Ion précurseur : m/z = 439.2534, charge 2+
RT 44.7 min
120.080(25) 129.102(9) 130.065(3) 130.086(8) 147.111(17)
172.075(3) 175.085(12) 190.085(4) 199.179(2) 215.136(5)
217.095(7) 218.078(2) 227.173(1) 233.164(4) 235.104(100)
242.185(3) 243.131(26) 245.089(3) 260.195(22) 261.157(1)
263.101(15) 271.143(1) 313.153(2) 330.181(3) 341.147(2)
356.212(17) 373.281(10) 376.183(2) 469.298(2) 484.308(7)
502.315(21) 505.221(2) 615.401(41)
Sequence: DFIEILK
Assignment confidence: very strong, 99%
Lower-ranked matches: -
Mods: none | Elemental formula: C42H68N8O12 | Bond coverage: 5 of 6 | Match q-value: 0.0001 | Neutral mass: 876.492 Da | Order not fixed by the main ion series: D1-F2
Annotated peaks:
m/z 147.111: y1
m/z 260.195: y2
m/z 373.281: y3
m/z 502.315: y4
m/z 615.401: y5
m/z 263.101: b2
m/z 376.183: b3
m/z 505.221: b4
m/z 129.102: y1-H2O
m/z 130.086: y1-NH3
m/z 242.185: y2-H2O
m/z 484.308: y4-H2O
m/z 245.089: b2-H2O
m/z 235.104: a2
m/z 199.179: int. IL-CO
m/z 215.136: int. IE-CO
m/z 227.173: int. IL
m/z 233.164: int. FI-CO
m/z 243.131: int. IE
m/z 261.157: int. FI
m/z 356.212: int. IEI
m/z 469.298: int. IEIL
m/z 120.080: imm(F)

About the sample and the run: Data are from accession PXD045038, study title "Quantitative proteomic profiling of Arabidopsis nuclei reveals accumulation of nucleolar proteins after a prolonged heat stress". The biological source of the sample is Arabidopsis thaliana. Experimental condition: strain: Col-0; material: seedling nuclei; time: 15-day-old seedlings; medium: MS medium with 1% sucrose; extract: nuclear protein extract. Digestion of the proteins employed trypsin. Mass spectrometer: Q Exactive Plus.